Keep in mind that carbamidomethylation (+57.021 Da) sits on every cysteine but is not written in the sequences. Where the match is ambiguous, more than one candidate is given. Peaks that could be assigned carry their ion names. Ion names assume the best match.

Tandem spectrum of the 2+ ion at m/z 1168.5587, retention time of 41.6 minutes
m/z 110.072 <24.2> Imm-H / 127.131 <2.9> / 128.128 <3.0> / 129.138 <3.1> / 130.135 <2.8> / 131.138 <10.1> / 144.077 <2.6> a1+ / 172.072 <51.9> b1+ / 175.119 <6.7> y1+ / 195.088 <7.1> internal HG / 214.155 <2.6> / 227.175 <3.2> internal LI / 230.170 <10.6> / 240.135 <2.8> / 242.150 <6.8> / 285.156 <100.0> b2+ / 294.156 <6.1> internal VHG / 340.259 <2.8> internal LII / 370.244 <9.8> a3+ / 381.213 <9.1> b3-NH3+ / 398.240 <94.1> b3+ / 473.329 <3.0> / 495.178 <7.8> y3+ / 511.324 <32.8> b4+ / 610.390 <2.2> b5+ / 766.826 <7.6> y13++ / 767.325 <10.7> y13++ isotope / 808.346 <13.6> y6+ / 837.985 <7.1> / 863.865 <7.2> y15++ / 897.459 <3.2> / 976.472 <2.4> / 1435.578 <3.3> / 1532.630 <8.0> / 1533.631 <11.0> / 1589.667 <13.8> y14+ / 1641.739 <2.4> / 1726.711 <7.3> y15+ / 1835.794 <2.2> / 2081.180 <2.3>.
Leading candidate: (carb)-QLIIVHGPPEASQDLAECCR [99%]
Formula: C97H158N30O33S2
Calculated monoisotopic mass: 2335.1049 Da
Error: -0.9 ppm
Intensity explained: 82%
Protein: Cleavage and polyadenylation specificity factor subunit 2 (CPSF2, Q9P2I0)
Protein positions: 560-579
Taxon: Homo sapiens
Measured neutral mass: 2335.103 Da
Order not shown by the fragments: P8-D14, L15-E17

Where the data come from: The sample is from Homo sapiens. Sample details: strain: U1810; material: lung cancer cell line cells; time: 32 h after transfection; method: TMT-10plex, HiRIEF, Q Exactive. Proteins were proteolysed with trypsin. Which fragmentation method? HCD.